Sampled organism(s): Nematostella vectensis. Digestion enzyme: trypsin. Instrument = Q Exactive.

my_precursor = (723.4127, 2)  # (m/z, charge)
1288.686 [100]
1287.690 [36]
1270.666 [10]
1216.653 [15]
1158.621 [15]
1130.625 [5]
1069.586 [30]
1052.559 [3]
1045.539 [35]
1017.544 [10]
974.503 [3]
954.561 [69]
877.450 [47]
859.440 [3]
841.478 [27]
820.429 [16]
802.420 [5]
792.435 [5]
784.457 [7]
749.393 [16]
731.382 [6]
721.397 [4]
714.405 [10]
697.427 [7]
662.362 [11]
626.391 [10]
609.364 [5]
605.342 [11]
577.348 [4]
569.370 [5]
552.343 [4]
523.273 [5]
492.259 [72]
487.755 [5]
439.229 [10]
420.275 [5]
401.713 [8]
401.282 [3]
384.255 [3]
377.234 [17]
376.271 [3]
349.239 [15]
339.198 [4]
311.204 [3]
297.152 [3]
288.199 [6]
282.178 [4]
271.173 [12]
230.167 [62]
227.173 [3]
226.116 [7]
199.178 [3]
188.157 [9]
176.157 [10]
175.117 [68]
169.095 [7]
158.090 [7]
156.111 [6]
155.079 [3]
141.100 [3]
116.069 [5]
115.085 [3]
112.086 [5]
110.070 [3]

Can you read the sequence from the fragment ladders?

The neutral mass of the precursor (m/z 723.4127, 2+) is 1444.811 Da.

With water plus a proton (19.018) as the starting point, the y ladder from the C-terminus reads:
y1 175.117: +156.099 = R
y2 288.199: +113.082 = L/I
y3 401.282: +113.083 = L/I
y5 569.370: +168.088 = perhaps A + P (order unknown)
y6 626.391: +57.021 = G
y7 697.427: +71.036 = A
y8 784.457: +87.030 = S
y9 841.478: +57.021 = G
y10 954.561: +113.083 = L/I
y11 1069.586: +115.025 = D
What remains between the final y ion and the whole peptide (MH+)? 376.23 = F with the terminal +229.16

b ions: N-terminus first, starting mass one proton (1.007):
b1 377.234: +376.227 = F with the terminal +229.16
b2 492.259: +115.025 = D
b3 605.342: +113.083 = L/I
b4 662.362: +57.020 = G
b5 749.393: +87.031 = S
b6 820.429: +71.036 = A
b7 877.450: +57.021 = G
b8 974.503: +97.053 = P
b9 1045.539: +71.036 = A
b10 1158.621: +113.082 = L/I
Between the last b ion and the whole peptide (MH+ - H2O): 269.19 = perhaps L/I + R (order unknown)

The sequence assigned to this spectrum is [TMT6plex]-FDLGSAGPAIIR, and its computed mass is 1444.824 Da. The steps do not tell L from I, so the letters chosen there are not shown by the ladders.

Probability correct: 0.99
Labelled peaks:
mz,ion
112.086,immonium R-NH3
141.100,internal PA-CO
155.079,internal GP
158.090,y1-NH3+
169.095,internal PA
175.117,y1+
199.178,internal II-CO
226.116,internal AGP
227.173,internal II
230.167,intact tag
271.173,y2-NH3+
282.178,internal PAI
288.199,y2+
297.152,internal AGPA
339.198,internal GPAI
349.239,a1+
377.234,b1+
384.255,y3-NH3+
401.282,y3+
492.259,b2+
552.343,y5-NH3+
569.370,y5+
577.348,a3+
605.342,b3+
609.364,y6-NH3+
626.391,y6+
662.362,b4+
697.427,y7+
714.405,p-H2O++
721.397,a5+
731.382,b5-H2O+
749.393,b5+
784.457,y8+
792.435,a6+
802.420,b6-H2O+
820.429,b6+
841.478,y9+
859.440,b7-H2O+
877.450,b7+
954.561,y10+
974.503,b8+
1017.544,a9+
1045.539,b9+
1052.559,y11-NH3+
1069.586,y11+
1130.625,a10+
1158.621,b10+